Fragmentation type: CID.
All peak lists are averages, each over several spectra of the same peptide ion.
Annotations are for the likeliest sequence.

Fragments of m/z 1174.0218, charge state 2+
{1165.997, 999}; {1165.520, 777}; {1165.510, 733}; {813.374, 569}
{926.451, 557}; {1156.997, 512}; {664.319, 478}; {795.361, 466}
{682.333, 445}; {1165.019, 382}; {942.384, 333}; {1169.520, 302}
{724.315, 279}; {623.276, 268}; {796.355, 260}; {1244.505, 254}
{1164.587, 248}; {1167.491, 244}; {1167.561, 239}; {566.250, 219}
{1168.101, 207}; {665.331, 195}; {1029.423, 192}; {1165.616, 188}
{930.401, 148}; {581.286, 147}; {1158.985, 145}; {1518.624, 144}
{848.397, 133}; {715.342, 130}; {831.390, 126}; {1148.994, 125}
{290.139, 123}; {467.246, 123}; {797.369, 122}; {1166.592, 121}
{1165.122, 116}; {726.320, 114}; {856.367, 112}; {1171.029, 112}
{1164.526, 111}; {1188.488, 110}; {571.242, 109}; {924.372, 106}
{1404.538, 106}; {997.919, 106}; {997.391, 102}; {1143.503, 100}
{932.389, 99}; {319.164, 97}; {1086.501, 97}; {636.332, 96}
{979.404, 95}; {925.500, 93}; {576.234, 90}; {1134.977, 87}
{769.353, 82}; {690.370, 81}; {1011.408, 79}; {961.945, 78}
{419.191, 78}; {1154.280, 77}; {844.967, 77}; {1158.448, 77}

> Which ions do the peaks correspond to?
1165.997 → prec-17^2+i
1165.520 → prec-18^2+i
1165.510 → prec-17^2
813.374 → b7-17
926.451 → b8-17
682.333 → b6-17
1165.019 → prec-18^2
942.384 → y8
724.315 → y6
623.276 → y5
1244.505 → y12
566.250 → y4
1029.423 → y9
581.286 → b5-17
290.139 → y2
467.246 → b4-17
924.372 → y8-18
1404.538 → y13
1143.503 → b10-17
932.389 → y17^2
1086.501 → b9-17
1011.408 → y9-18
419.191 → y3

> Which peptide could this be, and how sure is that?
1. QLLENTMLC(+57.02)GGTSSMTGFEDR | confident, 99%

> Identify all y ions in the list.
y2, y3, y4, y5, y6, y8, y9, y12, y13 and y17.

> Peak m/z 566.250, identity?
m/z 566.250, ion y4, the last 4 residues (FEDR), charge 1+.